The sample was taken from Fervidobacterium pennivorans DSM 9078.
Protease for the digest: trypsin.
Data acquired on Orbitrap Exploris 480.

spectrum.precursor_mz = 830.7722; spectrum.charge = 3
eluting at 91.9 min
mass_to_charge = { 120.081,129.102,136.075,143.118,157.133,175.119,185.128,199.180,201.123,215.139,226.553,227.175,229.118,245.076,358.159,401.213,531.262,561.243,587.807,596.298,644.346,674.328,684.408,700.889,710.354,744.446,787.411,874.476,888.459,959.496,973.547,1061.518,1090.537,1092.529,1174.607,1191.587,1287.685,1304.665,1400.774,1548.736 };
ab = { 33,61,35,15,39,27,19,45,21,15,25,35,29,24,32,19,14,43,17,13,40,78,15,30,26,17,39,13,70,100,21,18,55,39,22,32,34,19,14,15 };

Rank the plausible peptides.
LLLM(ox)TRPAFGGNLMATIIC(cam)PER - very strong, 99%

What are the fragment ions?
959.496: y8 | 674.328: y5 | 888.459: y7 | 1090.537: y9 | 199.180: a2 | 561.243: y4 | 644.346: b12++ | 787.411: y6 | 227.175: b2 | 1287.685: b12 | 120.081: immonium F | 700.889: b13++ | 175.119: y1 | 401.213: y3 | 744.446: b6 | 215.139: int(TI) | 1400.774: b13

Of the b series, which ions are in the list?
b2, b6, b12 and b13.

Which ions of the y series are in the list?
y1, y3, y4, y5, y6, y7, y8 and y9.